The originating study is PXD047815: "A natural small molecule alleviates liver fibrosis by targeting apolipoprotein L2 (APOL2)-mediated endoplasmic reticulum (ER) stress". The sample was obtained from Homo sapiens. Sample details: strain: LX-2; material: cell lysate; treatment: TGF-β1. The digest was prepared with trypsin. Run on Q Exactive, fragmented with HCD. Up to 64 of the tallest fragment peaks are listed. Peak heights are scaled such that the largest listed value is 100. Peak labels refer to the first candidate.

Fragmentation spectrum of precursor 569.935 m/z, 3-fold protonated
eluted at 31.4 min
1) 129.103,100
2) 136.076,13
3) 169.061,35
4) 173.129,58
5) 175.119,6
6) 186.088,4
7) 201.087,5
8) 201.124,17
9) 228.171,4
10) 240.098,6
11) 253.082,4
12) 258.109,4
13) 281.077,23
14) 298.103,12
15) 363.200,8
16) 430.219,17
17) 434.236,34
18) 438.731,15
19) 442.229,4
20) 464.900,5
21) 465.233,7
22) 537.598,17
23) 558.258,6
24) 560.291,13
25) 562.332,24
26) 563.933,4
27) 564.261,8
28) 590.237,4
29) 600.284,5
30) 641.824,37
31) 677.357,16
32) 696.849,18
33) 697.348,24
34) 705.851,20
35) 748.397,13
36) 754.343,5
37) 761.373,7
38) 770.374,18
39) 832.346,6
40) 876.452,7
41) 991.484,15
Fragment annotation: {"y(1) +R": 175.119, "y(3) +ST": 363.200, "y(4) +A": 434.236, "y(5) +K": 562.332, "y(6) +D": 677.357, "y(7) +A": 748.397, "y(8) +Q": 876.452, "y(8)(2+)": 438.731, "y(9) +D": 991.484, "y(10)(2+) +K": 560.291, "y(11)(2+) +Y": 641.824, "y(12)(2+) +Q": 705.851, "y(13)(2+) +E": 770.374, "y(14)(3+) +A": 537.598, "b(2) +N[Ammonia-loss]A": 169.061, "b(3) +E": 298.103, "b(7)": 832.346, "y(8)-NH3(2+)": 430.219, "y(12)-H2O(2+)": 696.849, "y(13)-H2O(2+)": 761.373, "b(3)-NH3": 281.077, "parent-H2O(3+)": 563.933, "parent-NH3(3+)": 564.261, "AE internal": 201.087, "EQ-H2O internal": 240.098, "EQ internal": 258.109, "imm. Y": 136.076, "y(12)-H2O(2+) M+1": 697.348}
Likeliest peptide: N[Ammonia-loss]AEQYKDQADKASTR (moderate)
Measured neutral mass: 1706.783 Da